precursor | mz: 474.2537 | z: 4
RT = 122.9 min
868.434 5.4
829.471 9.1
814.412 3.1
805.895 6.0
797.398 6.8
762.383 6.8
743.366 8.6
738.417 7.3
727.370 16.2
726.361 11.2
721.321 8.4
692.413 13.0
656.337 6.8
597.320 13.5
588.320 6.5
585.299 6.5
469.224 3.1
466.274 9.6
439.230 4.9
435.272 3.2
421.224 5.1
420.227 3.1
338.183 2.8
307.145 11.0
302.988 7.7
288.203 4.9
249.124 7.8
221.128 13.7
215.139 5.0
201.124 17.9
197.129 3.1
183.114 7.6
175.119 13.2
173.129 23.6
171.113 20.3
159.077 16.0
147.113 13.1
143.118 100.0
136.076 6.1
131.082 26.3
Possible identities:
1. GIISAADRLEAAEMYRK	99%
Mods: none
Monoisotopic mass: 1892.9778 Da
Mass error: +4.1 ppm
Explained intensity: 63%
Protein's organism: Homo sapiens
Order not shown by the fragments: G1-I2, A5-E10, Y15-R16
Fragment assignments:
868.434 5.4 <y7>
829.471 9.1 <none>
814.412 3.1 <none>
805.895 6.0 <y14++>
797.398 6.8 <y6>
762.383 6.8 <y13++>
743.366 8.6 <none>
738.417 7.3 <none>
727.370 16.2 <none>
726.361 11.2 <y5>
721.321 8.4 <none>
692.413 13.0 <none>
656.337 6.8 <none>
597.320 13.5 <y4>
588.320 6.5 <none>
585.299 6.5 <none>
469.224 3.1 <none>
466.274 9.6 <y3>
439.230 4.9 <none>
435.272 3.2 <none>
421.224 5.1 <none>
420.227 3.1 <none>
338.183 2.8 <none>
307.145 11.0 <none>
302.988 7.7 <none>
288.203 4.9 <none>
249.124 7.8 <none>
221.128 13.7 <none>
215.139 5.0 <none>
201.124 17.9 <IS internal>
197.129 3.1 <none>
183.114 7.6 <IS-H2O internal>
175.119 13.2 <none>
173.129 23.6 <IS-CO internal>
171.113 20.3 <b2>
159.077 16.0 <SA internal>
147.113 13.1 <y1>
143.118 100.0 <a2>
136.076 6.1 <immonium Y>
131.082 26.3 <SA-CO internal>

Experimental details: Sample source (organism): Homo sapiens. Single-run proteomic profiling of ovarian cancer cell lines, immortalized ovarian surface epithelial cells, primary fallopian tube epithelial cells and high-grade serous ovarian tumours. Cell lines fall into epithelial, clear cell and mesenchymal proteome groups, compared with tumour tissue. Experimental condition: material: cell line; strain: OVCAR3. Digestion of the proteins employed trypsin. The technique used to fragment the peptides was HCD.